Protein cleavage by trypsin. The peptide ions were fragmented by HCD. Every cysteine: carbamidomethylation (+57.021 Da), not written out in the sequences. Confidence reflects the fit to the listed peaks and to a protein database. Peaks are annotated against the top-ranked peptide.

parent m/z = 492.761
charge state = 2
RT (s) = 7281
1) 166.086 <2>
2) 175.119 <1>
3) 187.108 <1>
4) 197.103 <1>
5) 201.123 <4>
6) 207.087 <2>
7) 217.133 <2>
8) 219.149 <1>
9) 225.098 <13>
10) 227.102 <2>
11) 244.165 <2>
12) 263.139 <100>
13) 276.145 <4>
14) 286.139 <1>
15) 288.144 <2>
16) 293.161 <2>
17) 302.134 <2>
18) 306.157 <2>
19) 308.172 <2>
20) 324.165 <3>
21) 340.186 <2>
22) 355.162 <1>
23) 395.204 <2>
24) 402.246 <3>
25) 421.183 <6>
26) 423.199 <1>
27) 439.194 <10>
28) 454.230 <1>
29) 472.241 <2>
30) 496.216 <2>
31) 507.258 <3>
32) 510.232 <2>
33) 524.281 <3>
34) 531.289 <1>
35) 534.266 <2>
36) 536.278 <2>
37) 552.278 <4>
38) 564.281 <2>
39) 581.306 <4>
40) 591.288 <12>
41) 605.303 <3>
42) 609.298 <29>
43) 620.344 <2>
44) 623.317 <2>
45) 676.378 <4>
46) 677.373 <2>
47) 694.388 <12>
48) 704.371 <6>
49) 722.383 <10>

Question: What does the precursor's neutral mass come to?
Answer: Computed: 983.507 Da. Method: (m/z − 1.00728) × 2.

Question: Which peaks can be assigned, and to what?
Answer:
- 166.086: y1
- 263.139: y2
- 225.098: b2
- 324.165: b3
- 439.194: b4
- 552.278: b5
- 609.298: b6
- 722.383: b7
- 207.087: b2-H2O
- 306.157: b3-H2O
- 421.183: b4-H2O
- 534.266: b5-H2O
- 591.288: b6-H2O
- 704.371: b7-H2O
- 197.103: a2
- 524.281: a5
- 581.306: a6
- 694.388: a7
- 187.108: internal-SV
- 286.139: internal-DLG
- 302.134: internal-SVD

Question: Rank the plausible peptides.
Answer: HSVDLGIPF
Confidence: confident, 99%

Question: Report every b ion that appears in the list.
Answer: b2, b3, b4, b5, b6 and b7.

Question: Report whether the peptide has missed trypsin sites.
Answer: The peptide contains none.

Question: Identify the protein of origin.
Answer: Uncharacterized protein (B9G79_00810, A0A1Z3N408, Bdellovibrio bacteriovorus), residues 267 to 275.

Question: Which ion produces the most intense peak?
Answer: m/z: 263.139 | Ion: y2 | Description: the last 2 residues (PF), charge 1+